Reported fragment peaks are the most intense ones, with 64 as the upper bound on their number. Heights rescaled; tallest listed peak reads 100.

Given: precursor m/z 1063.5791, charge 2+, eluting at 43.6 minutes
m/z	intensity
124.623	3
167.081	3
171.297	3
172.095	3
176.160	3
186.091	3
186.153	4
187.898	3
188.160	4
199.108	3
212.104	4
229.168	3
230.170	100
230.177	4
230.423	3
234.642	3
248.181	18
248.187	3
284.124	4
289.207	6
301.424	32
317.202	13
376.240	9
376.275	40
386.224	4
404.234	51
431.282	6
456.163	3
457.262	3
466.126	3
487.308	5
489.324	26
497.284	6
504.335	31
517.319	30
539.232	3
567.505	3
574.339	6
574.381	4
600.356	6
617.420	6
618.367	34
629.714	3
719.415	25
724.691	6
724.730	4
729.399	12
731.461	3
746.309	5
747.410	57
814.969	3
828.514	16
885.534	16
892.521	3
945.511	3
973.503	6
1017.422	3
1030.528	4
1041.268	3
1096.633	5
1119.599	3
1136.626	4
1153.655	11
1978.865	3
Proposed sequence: (tmt)-SSITEPEGPNGPNIQK(tmt)
Confidence in the match: 99%
Monoisotopic mass: 2125.1421 Da | Precursor error: +0.7 ppm | Bonds covered: 13 of 15 | Precursor neutral mass: 2125.144 Da
Fragment ions:
376.275  y1+
504.335  y2+
617.420  y3+
731.461  y4+
828.514  y5+
885.534  y6+
1096.633  y8+
1153.655  y9+
317.202  b1+
404.234  b2+
517.319  b3+
618.367  b4+
747.410  b5+
973.503  b7+
1030.528  b8+
487.308  y2-NH3+
1136.626  y9-NH3+
386.224  b2-H2O+
600.356  b4-H2O+
729.399  b5-H2O+
289.207  a1+
376.240  a2+
489.324  a3+
719.415  a5+
945.511  a7+
212.104  int. PN
284.124  int. PEG
230.170  intact tag

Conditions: Species: Mus musculus. Recorded for this sample: run type: fraction series; material: hippocampus; time: 12 months of age; extract: RIPA-insoluble fraction (8 M urea, 2% SDS); tmt mix: wild type and N40K transgenic; fraction: 35. For digestion, trypsin was used. MS instrument: Q Exactive HF | fragmentation: HCD.